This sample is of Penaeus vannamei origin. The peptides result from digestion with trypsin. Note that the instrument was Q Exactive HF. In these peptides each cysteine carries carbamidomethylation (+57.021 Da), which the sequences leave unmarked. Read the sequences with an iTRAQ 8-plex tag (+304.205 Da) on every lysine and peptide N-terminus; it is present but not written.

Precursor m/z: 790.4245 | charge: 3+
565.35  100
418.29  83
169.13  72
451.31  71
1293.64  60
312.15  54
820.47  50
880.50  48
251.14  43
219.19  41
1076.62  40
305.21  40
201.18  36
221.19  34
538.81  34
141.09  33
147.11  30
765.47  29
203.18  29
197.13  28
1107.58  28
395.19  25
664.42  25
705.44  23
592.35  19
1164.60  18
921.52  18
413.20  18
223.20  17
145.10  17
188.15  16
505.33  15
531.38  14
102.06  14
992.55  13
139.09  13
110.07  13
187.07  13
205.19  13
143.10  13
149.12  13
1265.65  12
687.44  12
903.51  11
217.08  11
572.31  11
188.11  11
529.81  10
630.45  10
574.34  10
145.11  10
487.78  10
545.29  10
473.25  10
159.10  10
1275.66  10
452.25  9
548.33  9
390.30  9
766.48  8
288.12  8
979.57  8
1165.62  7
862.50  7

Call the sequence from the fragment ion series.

A neutral mass of 2368.252 Da follows from the precursor at m/z 790.4245 with charge 3+.

y-ion ladder, read starting at the C-terminus, from H2O plus a proton (19.018):
y1 451.31: +432.29 = K(+304.21)
y2 565.35: +114.04 = N
y3 664.42: +99.07 = V
y4 765.47: +101.05 = T
y5 880.50: +115.03 = D
y6 979.57: +99.07 = V
y7 1076.62: +97.05 = P
Gap from the last y ion to MH+: 1292.64 = an unread stretch

Reading the b ions from the N-terminus, with a proton (1.007) as the start:
b1 418.29: +417.28 = L/I with the terminal +304.21
b2 505.33: +87.04 = S
b3 592.35: +87.02 = S
b4 705.44: +113.09 = L/I
b5 820.47: +115.03 = D
b6 921.52: +101.05 = T
b7 992.55: +71.03 = A
b8 1107.58: +115.03 = D
b9 1164.60: +57.02 = G
b10 1293.64: +129.04 = E

LSSLDTADGEPVDTVNK matches; calculated mass 2368.258 Da. The ladders do not distinguish L from I.

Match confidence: 99%
Ions assigned: 451.31: y1; 565.35: y2; 664.42: y3; 765.47: y4; 880.50: y5; 979.57: y6; 1076.62: y7; 538.81: y7^2+; 418.29: b1; 505.33: b2; 592.35: b3; 705.44: b4; 820.47: b5; 921.52: b6; 992.55: b7; 1107.58: b8; 1164.60: b9; 1293.64: b10; 548.33: y2-NH3; 862.50: y5-H2O; 529.81: y7-H2O^2+; 574.34: b3-H2O; 687.44: b4-H2O; 903.51: b6-H2O; 390.30: a1; 1265.65: a10; 169.13: internal PV-CO; 187.07: internal AD; 197.13: internal PV; 217.08: internal DT; 312.15: internal PVD; 413.20: internal PVDT; 102.06: imm. E